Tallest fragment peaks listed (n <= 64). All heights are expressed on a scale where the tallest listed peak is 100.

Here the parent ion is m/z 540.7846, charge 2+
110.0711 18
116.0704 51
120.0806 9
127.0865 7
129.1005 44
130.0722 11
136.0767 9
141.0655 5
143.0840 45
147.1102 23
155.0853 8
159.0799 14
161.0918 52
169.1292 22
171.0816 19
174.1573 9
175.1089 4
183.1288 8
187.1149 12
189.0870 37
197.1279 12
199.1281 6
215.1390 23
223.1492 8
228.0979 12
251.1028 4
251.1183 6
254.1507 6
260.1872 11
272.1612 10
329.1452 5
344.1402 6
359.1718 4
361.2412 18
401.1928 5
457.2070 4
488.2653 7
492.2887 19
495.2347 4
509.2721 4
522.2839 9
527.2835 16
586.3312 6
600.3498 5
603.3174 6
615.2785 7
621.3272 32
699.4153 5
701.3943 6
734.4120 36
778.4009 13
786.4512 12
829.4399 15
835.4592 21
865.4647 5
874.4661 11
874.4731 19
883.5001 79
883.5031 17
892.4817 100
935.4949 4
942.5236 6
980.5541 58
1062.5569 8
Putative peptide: STGTLEMTLK
Probability correct: 0.99
Modified residues: none
Formula: C45H81N11O17S
Error: +1.3 ppm
Share of listed intensity explained: 41%
Bonds covered: 7 of 9
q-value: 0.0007
Order not fixed by the main ion series: S1-T2, T8-L9
Identified fragments:
892.4817	y8
161.0918	a2
129.1005	y1-H2O
189.0870	b2
734.4120	y6
621.3272	y5
147.1102	y1
835.4592	y7
874.4731	y8-H2O
492.2887	y4
361.2412	y3
228.0979	b3-H2O
272.1612	int GTL
488.2653	y9-H2O++
603.3174	y5-H2O
254.1507	int GTL-H2O
329.1452	b4-H2O

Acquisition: For digestion, trypsin was used.